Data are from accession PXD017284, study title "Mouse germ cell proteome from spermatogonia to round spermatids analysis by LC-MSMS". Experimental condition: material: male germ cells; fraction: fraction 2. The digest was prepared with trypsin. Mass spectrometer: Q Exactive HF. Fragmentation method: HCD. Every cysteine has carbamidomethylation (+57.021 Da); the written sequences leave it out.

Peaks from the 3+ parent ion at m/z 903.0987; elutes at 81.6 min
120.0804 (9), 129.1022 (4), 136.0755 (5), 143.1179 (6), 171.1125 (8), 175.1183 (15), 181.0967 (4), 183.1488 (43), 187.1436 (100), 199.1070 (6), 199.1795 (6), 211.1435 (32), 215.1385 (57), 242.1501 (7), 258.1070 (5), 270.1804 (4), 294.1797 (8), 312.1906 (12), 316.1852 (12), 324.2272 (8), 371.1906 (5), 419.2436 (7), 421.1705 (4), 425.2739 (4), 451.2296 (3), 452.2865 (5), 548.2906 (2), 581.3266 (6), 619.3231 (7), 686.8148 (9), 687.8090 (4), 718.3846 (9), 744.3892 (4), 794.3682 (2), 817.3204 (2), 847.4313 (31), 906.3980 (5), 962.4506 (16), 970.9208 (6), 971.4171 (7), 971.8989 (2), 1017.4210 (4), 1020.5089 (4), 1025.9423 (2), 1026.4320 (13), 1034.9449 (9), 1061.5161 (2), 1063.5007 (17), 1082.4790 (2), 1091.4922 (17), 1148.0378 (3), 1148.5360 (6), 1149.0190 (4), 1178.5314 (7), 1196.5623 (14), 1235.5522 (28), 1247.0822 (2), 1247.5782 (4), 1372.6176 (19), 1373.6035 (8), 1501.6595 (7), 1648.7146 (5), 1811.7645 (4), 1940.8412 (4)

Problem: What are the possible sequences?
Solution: TLTPIIQEYFEHGDTN(+0.98)EVAEMLR
Certainty: very strong

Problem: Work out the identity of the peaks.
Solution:
120.0804: immonium F
136.0755: immonium Y
143.1179: int. VA-CO
171.1125: int. VA
175.1183: y1
181.0967: int. TP-H2O
183.1488: int. PI-CO
187.1436: a2
199.1070: int. TP
211.1435: int. PI
215.1385: b2
242.1501: int. IQ
258.1070: int. QE
294.1797: int. LTP-H2O
312.1906: int. LTP
316.1852: b3
324.2272: int. PII
371.1906: int. IQE
419.2436: y3
421.1705: int. QEY
425.2739: int. LTPI
452.2865: int. PIIQ
548.2906: y4
581.3266: int. PIIQE
619.3231: y5
686.8148: y12^2
718.3846: y6
744.3892: int. PIIQEY
847.4313: y7
906.3980: y15^2
962.4506: y8
970.9208: y16^2
971.4171: y16^2 iso1
1025.9423: y17-H2O^2
1026.4320: y17-NH3^2
1034.9449: y17^2
1063.5007: y9
1082.4790: y18-H2O^2
1091.4922: y18^2
1148.0378: y19^2
1148.5360: y19^2 iso1
1178.5314: y10
1196.5623: y20^2
1235.5522: y11
1247.0822: y21^2
1247.5782: y21^2 iso1
1372.6176: y12
1501.6595: y13
1648.7146: y14
1811.7645: y15
1940.8412: y16

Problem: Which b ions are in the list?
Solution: b2 and b3.

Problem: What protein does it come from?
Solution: Programmed cell death protein 4 (Pdcd4, Q61823), residues 167 to 189.